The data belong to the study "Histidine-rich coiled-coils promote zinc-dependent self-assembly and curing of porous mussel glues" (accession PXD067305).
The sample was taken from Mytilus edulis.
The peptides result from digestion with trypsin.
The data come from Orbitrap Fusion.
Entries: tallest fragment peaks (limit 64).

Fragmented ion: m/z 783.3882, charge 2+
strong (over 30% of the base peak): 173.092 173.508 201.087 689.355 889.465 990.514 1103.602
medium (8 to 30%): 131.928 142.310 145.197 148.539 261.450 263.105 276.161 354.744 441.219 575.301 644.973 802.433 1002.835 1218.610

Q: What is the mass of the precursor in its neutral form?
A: In daltons, 1564.762, from (m/z − 1.00728) × 2.

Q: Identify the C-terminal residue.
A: K = lysine.

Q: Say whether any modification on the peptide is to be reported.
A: Modifications to report: none.

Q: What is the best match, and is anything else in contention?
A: AEFDLTSLNADLEK
Match probability: 99%

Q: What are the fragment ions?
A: a(2) 173.09; b(2) 201.09; internal FD 263.11; y(5) 575.30; y(6) 689.36; y(7) 802.43; y(8) 889.47; y(9) 990.51; y(10) 1103.60; y(11) 1218.61

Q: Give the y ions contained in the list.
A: y5, y6, y7, y8, y9, y10 and y11.

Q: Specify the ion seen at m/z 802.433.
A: Identity of m/z 802.433: y(7) - the last 7 residues (LNADLEK), charge 1+.

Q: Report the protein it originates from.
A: Heavy metal-binding protein HIP (P83425), residues 26 to 39 (other genes whose proteins hold it: 3).

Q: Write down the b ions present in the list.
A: b2.